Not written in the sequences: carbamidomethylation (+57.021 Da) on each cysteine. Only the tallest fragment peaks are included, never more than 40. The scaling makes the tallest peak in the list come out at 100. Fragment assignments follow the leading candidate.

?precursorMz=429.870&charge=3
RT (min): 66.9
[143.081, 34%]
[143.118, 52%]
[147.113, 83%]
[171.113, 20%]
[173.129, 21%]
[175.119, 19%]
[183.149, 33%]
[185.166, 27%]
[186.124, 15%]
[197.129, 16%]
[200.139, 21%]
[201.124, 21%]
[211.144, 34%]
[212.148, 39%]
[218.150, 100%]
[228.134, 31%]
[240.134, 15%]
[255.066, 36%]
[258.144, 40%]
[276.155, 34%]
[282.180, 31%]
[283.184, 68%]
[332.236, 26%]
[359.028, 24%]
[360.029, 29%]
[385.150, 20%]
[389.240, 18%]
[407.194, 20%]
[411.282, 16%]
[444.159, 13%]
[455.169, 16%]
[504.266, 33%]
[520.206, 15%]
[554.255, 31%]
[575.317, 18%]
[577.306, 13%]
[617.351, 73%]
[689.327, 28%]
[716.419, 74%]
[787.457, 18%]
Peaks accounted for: 147.113 is y1, 276.155 is y2, 407.194 is y3, 520.206 is b4, 258.144 is y2-18
Candidate sequences:
1. DKEM[+15.9949]LTFMEK (prob. 99%)
Mods: oxidation on M4
Chemical formula: C55H90N12O19S2
Bond coverage: 4 of 9
Observed mass: 1286.588 Da
Order taken from the database: D1-M4, L5-F7
Another precursor seems to contribute: AAVLDLEK/2 at m/z 429.75, with 143.081 is b2, 389.240 is y3, 504.266 is y4, 617.351 is y5, 716.419 is y6, 787.457 is y7

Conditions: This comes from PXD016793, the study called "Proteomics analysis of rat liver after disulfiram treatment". Sample organism: Rattus norvegicus. Conditions of this sample: strain: Sprague-Dawley; material: liver; treatment: disulfiram; dose: 100 mg/kg body weight; medium: standard diet; time: 12 weeks. Protein cleavage by trypsin. Instrument: Q Exactive (fragmentation by HCD).